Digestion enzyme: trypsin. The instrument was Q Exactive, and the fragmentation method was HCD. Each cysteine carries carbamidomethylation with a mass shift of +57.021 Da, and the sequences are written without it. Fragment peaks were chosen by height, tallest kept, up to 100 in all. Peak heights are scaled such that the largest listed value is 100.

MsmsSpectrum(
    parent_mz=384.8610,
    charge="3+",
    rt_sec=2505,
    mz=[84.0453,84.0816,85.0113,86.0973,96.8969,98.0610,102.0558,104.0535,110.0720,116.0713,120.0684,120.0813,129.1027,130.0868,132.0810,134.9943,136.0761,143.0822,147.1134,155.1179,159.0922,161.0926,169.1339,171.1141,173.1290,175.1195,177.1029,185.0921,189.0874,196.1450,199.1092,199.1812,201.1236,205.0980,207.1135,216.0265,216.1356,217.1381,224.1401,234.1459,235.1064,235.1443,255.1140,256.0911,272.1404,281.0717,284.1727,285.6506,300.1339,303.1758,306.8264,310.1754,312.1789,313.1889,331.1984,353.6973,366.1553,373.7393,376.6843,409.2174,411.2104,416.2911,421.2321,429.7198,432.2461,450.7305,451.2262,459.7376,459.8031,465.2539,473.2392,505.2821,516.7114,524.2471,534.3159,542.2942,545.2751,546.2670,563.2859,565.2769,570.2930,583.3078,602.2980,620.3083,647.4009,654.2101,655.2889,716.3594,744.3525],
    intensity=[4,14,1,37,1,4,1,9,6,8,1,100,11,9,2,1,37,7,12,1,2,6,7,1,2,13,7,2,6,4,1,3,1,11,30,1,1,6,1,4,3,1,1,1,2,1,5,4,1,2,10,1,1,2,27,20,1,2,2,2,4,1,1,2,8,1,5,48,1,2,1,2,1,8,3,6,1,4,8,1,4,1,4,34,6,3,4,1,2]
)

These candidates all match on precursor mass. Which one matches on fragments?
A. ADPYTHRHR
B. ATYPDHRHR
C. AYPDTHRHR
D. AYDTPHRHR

Best fit: C
Compare the matched b and y ions: 4 for A, 4 for B, 7 for C and 5 for D.

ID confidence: near certain, 98%
Peak labels: 175.1195 = y(1)+; 312.1789 = y(2)+; 303.1758 = y(4)++; 353.6973 = y(5)++; 411.2104 = y(6)++; 459.7376 = y(7)++; 306.8264 = y(7)+++; 235.1064 = b(2)+; 450.7305 = y(7)-H2O++; 451.2262 = y(7)-NH3++; 207.1135 = a(2)+; 744.3525 = PDTHRH internal; 110.0720 = H immonium; 136.0761 = Y immonium